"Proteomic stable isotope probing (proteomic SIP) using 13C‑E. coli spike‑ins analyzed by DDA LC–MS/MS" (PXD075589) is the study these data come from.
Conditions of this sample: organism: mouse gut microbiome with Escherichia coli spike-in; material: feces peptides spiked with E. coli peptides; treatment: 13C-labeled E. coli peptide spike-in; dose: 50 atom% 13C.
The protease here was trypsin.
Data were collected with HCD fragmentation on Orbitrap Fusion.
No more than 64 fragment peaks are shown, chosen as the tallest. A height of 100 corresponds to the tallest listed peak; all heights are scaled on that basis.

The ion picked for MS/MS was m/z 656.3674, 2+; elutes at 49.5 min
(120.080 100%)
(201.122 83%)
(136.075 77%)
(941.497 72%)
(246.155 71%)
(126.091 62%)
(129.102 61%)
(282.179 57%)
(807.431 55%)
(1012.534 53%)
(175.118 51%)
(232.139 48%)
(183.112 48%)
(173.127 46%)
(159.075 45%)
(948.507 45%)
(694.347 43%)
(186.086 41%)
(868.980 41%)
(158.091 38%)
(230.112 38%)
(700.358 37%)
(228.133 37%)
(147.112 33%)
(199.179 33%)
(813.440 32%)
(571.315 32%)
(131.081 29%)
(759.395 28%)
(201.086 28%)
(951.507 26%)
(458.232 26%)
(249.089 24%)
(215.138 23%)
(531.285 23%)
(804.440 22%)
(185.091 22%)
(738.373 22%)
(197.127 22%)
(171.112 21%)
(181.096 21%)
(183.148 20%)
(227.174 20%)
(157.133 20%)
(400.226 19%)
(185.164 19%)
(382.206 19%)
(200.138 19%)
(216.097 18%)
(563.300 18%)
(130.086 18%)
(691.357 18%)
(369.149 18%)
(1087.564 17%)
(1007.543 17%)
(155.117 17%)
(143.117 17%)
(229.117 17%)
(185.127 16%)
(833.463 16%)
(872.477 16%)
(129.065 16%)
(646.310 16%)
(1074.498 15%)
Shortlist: {"VTVAGALELPDAR": "99%"}
Mods: none
Molecular formula: C57H98N16O19
Calculated mass: 1310.7194 Da
Mass error: +0.6 ppm
Share of listed intensity explained: 32%
Backbone bonds with an ion: 9 of 12
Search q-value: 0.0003
Peak annotations: y1-NH3 = 158.091, a2 = 173.127, y1 = 175.118, b2-H2O = 183.112, b2 = 201.122, int VAG = 228.133, y2 = 246.155, b3-H2O = 282.179, y4 = 458.232, y5 = 571.315, y6 = 700.358, y7 = 813.440, y9 = 941.497, y10 = 1012.534